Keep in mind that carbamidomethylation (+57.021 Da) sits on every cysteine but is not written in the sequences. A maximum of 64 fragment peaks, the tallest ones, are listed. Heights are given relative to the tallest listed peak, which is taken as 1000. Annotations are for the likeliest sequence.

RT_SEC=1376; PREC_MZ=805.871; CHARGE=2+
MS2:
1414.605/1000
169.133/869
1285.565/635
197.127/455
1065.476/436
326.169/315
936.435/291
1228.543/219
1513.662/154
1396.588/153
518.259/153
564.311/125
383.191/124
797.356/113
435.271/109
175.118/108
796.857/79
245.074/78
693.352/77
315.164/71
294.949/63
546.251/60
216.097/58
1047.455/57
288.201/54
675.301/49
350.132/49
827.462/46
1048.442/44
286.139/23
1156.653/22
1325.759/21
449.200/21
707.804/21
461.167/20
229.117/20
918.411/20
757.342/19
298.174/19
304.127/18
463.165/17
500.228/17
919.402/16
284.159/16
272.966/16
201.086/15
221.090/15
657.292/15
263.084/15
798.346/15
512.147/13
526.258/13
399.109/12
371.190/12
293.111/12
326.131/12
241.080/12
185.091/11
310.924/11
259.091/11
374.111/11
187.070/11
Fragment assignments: 169.133 [a2]; 175.118 [y1]; 187.070 [internal EG]; 197.127 [b2]; 221.090 [internal GY]; 229.117 [internal VE]; 241.080 [internal EE-H2O]; 259.091 [internal EE]; 286.139 [internal VEG]; 288.201 [y2]; 293.111 [internal YE]; 298.174 [a3]; 326.169 [b3]; 350.132 [internal EGY]; 383.191 [b4]; 435.271 [y3]; 449.200 [internal VEGY]; 518.259 [a5]; 546.251 [b5]; 564.311 [y4]; 657.292 [b6-H2O]; 675.301 [b6]; 693.352 [y5]; 707.804 [y11++]; 757.342 [y12++]; 796.857 [prec-H2O++]; 797.356 [prec-NH3++]; 919.402 [y7-NH3]; 936.435 [y7]; 1048.442 [y8-NH3]; 1065.476 [y8]; 1228.543 [y9]; 1285.565 [y10]; 1396.588 [y11-H2O]; 1414.605 [y11]; 1513.662 [y12]
Peptide call: PVEGYEENEEFLR
Conf.: firm
Mods: none
Theoretical neutral mass: 1609.7260 Da
Matched intensity: 90%
Backbone bonds with an ion: 11 of 12
Protein match: Multifunctional methyltransferase subunit TRM112-like protein (TRMT112, Q9UI30)
Protein's organism: Homo sapiens
Precursor neutral mass: 1609.727 Da

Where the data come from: The sample was sourced from Homo sapiens. Conditions of this sample: run type: fraction series; strain: Jurkat; material: cell lysate; extract: ubiquitinated peptides (COFRADIC enrichment); method: Q Exactive. Fragmentation was carried out by HCD.